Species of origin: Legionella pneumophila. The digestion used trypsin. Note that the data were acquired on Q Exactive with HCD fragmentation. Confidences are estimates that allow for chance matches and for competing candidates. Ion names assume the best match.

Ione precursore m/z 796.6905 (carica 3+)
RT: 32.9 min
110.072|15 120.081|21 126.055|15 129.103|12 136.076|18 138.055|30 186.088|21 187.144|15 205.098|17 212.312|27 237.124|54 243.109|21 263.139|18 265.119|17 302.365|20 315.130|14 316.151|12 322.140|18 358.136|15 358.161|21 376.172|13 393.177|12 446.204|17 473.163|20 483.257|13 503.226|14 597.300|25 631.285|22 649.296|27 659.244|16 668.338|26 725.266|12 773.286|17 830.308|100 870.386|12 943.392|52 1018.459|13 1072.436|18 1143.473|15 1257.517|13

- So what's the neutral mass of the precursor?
  Mass (neutral) 2387.050 Da, computed as (m/z − 1.00728) × 3.

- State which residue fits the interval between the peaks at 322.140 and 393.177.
  Here the gap is 71.037, a match for alanine (A) with its residue mass of 71.037.

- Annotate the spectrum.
  243.109 (y2), 358.136 (y3), 473.163 (y4), 659.244 (y5), 773.286 (y6), 830.308 (y7), 943.392 (y8), 1072.436 (y9), 1143.473 (y10), 1257.517 (y11), 870.386 (y17^2), 265.119 (b2), 322.140 (b3), 393.177 (b4), 649.296 (b7), 1018.459 (b12), 446.204 (b5-H2O), 503.226 (b6-H2O), 631.285 (b7-H2O), 237.124 (a2), 186.088 (internal-GQ), 315.130 (internal-NAE), 483.257 (internal-PGGTGI), 110.072 (imm(H)), 136.076 (imm(Y))

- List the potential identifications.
    TYGAAGQPGGTGINAEIGNWDDHS - 0.99

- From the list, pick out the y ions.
  y2, y3, y4, y5, y6, y7, y8, y9, y10, y11 and y17.